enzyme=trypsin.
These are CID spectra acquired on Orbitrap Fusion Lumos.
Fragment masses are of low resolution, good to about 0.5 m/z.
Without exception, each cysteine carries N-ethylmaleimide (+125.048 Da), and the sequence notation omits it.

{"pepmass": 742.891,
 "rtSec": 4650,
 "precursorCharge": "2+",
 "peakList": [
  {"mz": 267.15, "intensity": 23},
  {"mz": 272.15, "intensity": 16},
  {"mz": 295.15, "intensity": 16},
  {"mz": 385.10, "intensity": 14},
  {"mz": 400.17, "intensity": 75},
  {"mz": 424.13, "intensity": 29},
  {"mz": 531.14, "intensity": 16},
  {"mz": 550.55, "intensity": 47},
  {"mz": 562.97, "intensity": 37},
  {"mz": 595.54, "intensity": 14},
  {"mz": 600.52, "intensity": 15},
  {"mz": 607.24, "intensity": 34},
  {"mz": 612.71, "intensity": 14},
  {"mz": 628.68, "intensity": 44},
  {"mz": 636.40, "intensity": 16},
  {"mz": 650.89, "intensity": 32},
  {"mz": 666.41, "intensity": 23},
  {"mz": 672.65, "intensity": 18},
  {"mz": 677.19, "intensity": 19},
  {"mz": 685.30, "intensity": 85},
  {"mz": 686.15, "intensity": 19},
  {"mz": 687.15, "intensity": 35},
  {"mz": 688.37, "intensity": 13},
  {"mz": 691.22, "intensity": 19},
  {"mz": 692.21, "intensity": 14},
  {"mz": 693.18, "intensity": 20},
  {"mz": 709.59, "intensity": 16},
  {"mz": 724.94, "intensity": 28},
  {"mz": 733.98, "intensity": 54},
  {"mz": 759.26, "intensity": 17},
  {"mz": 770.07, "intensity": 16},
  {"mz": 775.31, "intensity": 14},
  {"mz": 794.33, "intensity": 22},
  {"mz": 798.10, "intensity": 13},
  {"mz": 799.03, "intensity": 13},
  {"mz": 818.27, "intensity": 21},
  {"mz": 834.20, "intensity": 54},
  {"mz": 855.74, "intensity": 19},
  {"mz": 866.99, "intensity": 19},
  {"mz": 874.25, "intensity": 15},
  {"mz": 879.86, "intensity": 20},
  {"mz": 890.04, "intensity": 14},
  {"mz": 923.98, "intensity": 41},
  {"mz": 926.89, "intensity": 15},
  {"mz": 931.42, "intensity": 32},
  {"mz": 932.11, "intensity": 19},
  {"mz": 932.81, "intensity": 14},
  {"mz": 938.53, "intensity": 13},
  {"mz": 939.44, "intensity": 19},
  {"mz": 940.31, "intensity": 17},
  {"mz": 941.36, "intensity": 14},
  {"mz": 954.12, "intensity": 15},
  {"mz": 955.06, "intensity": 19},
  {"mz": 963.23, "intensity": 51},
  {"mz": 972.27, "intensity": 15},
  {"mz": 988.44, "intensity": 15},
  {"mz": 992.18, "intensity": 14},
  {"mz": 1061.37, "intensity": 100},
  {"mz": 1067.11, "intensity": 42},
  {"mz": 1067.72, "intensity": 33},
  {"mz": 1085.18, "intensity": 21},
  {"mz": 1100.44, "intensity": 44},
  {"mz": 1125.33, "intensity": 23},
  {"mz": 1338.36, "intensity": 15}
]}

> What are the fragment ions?
b4 385.10
y4 400.17
y10++ 550.55
y11++ 607.24
b6 650.89
y13++ 685.30
y7 687.15
prec-H2O++ 733.98
b7 798.10
y8 834.20
b9-H2O 954.12
y9 963.23
b9 972.27
b10 1085.18
y10 1100.44
b13 1338.36

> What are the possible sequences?
DGVLHEFSSIPGVK [99%]

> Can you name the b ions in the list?
b4, b6, b7, b9, b10 and b13.